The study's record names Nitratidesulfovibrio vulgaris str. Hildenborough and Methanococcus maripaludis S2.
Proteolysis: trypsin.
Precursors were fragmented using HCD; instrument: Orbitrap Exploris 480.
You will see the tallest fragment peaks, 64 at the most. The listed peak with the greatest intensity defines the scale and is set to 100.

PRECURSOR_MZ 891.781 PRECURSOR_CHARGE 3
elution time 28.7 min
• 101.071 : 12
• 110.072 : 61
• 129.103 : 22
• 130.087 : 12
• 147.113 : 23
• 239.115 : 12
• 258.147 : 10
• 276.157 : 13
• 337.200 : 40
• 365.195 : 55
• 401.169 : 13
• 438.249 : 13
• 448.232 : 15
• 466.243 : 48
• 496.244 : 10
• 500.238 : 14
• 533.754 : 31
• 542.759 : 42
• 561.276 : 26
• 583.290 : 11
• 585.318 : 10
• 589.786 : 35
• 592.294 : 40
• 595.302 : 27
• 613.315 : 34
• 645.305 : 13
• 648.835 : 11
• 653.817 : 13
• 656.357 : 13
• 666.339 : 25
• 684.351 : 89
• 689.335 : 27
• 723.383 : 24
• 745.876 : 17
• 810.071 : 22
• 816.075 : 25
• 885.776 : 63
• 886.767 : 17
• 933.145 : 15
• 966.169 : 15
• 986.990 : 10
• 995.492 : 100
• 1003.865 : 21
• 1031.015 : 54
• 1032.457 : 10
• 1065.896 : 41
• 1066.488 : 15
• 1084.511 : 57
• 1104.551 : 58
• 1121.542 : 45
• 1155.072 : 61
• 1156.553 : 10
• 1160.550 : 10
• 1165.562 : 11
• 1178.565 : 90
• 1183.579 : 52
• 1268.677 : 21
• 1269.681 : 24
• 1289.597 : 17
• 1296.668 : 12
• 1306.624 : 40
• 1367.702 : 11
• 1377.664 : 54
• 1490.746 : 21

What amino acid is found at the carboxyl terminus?
K = lysine.

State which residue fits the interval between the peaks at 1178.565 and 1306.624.
The spacing of 128.059 matches glutamine (Q), whose residue mass is 128.059.

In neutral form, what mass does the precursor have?
From (m/z − 1.00728) × 3 we get 2672.321 Da.

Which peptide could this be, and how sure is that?
* GGLHTFAPSSEVIAQGPWDRAGYEK (99%)

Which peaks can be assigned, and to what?
101.071	imm(Q)
110.072	imm(H)
129.103	y1-H2O
130.087	y1-NH3
147.113	y1
239.115	HT internal
258.147	y2-H2O
276.157	y2
337.200	a4
365.195	b4
401.169	PSSE internal
438.249	a5
448.232	b5-H2O
466.243	b5
496.244	y4
500.238	PSSEV internal
533.754	b11-H2O++
542.759	b11++
561.276	y9++
583.290	b12-H2O++
585.318	a6
589.786	y10++
592.294	b12++
595.302	b6-H2O
613.315	b6
645.305	y11-NH3++
648.835	b13++
653.817	y11++
656.357	a7
666.339	b7-H2O
684.351	b7
689.335	y12++
723.383	y6
745.876	y13++
885.776	precursor-H2O+++
995.492	y18++
1031.015	y19++
1084.511	b11
1104.551	y20++
1121.542	y9
1155.072	y21++
1160.550	y10-H2O
1165.562	b12-H2O
1178.565	y10
1183.579	b12
1268.677	a13
1269.681	a13 iso1
1289.597	y11-NH3
1296.668	b13
1306.624	y11
1367.702	b14
1377.664	y12
1490.746	y13

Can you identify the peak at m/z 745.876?
It is y13++ at m/z 745.876: the last 13 residues (IAQGPWDRAGYEK), charge 2+.

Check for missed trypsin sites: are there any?
Uncut after R20; total 1.

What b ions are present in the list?
b4, b5, b6, b7, b11, b12, b13 and b14.